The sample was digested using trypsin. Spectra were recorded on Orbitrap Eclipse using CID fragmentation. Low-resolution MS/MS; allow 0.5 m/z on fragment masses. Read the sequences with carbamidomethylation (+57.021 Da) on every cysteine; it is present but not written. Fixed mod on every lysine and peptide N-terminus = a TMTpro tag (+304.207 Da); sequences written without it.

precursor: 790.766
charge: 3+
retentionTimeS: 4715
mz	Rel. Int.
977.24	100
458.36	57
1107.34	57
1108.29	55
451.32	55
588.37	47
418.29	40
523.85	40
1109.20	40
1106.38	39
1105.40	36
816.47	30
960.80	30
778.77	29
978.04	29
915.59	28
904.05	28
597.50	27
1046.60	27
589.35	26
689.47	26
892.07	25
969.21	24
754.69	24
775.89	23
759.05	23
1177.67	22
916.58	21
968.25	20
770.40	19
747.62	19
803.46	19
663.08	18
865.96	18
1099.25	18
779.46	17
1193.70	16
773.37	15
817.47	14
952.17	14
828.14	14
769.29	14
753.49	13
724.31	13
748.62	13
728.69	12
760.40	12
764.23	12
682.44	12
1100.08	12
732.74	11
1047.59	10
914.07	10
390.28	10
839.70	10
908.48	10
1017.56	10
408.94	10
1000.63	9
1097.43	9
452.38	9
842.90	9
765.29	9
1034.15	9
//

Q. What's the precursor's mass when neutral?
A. Applying (m/z − 1.00728) × 3 yields 2369.276 Da.

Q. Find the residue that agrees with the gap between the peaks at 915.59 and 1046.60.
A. The difference is 131.01, which corresponds to methionine (M), residue mass 131.04.

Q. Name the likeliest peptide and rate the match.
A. LPTAEVMFCTLNTHK
Conf.: 0.99

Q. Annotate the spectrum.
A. a1 (390.28), b1 (418.29), y1 (451.32), y1 13C (452.38), b7 2+ (523.85), y2 or a3 (588.37), b8 2+ (597.50), y8 2+ (663.08), y3 (689.47), y9 2+ (728.69), y4 (803.46), b5 (816.47), b5 13C (817.47), y11 2+ (842.90), b13 2+ (892.07), b6 (915.59), y5 (916.58), y14 2+ (977.24), y6 (1017.56), b7 (1046.60), b7 13C (1047.59), y7 (1177.67), b8 (1193.70)